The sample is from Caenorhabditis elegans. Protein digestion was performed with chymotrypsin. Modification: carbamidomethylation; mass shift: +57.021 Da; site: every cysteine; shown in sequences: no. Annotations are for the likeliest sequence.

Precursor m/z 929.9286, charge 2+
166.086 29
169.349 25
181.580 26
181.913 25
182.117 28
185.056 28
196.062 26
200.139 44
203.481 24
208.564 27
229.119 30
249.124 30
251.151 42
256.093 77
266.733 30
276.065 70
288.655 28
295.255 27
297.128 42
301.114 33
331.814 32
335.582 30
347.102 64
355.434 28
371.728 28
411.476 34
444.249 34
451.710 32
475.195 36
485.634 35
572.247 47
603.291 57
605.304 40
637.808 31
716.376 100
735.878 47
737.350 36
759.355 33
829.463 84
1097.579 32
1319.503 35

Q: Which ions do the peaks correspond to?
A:
* 166.086 = y1
* 297.128 = y2
* 276.065 = b2
* 347.102 = b3
* 475.195 = b4
* 603.291 = b5
* 716.376 = b6
* 829.463 = b7
* 737.350 = b13-H2O 2+
* 301.114 = NEG internal

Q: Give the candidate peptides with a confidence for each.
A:
1. DCAKKIIQNEGM[Oxidation]SAMF, highly likely, 95%

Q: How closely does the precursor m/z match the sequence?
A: m/z calculated: 929.9284. Resulting error: +0.2 ppm.

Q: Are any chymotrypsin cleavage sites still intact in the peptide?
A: Missed sites: 0.

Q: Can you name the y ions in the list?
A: y1 and y2.

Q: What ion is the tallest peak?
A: m/z 716.376 is assigned as b6, that is, the first 6 residues (DCAKKI), charge 1+.